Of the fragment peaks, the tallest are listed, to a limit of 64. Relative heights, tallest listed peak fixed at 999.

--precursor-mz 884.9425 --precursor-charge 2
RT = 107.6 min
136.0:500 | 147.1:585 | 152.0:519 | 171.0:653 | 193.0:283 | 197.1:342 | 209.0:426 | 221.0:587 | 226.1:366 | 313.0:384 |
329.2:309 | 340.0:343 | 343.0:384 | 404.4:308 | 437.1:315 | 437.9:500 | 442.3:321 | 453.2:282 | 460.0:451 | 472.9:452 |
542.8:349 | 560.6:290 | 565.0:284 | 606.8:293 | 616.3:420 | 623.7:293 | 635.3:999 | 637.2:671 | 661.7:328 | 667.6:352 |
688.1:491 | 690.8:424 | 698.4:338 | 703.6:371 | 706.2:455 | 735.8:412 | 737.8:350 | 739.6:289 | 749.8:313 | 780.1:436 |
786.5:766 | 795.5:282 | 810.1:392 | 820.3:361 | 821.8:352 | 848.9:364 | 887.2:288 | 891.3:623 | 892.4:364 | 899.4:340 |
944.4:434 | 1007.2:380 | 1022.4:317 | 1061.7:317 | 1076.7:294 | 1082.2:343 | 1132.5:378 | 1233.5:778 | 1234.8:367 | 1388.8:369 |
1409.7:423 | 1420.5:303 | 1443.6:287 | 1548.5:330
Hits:
* GYESVTQLANAPDYIK 50%
* GYESVTQIANAPDYIK 50%
These differ only by I and L, which have the same mass.
Neutral mass: 1767.870 Da
Matched peaks under the best match:
147.1: y1
635.3: y5
706.2: y6
820.3: y7
891.3: y8
1132.5: y10
1233.5: y11
1548.5: y14
221.0: b2
437.1: b4
637.2: b6
193.0: a2
136.0: Imm-Y
892.4: y8 iso1

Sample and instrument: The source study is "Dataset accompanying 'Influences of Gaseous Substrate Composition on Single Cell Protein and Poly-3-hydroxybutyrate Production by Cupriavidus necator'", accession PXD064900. The biological source of the sample is Cupriavidus necator H16. Recorded for this sample: strain: H16 (ATCC 17699); material: cell pellet; medium: defined minimal medium DSM 55 modified. The protease used was trypsin. Mass spectrometer: Orbitrap Fusion Lumos. Expect fragment mass errors of up to 0.5 m/z.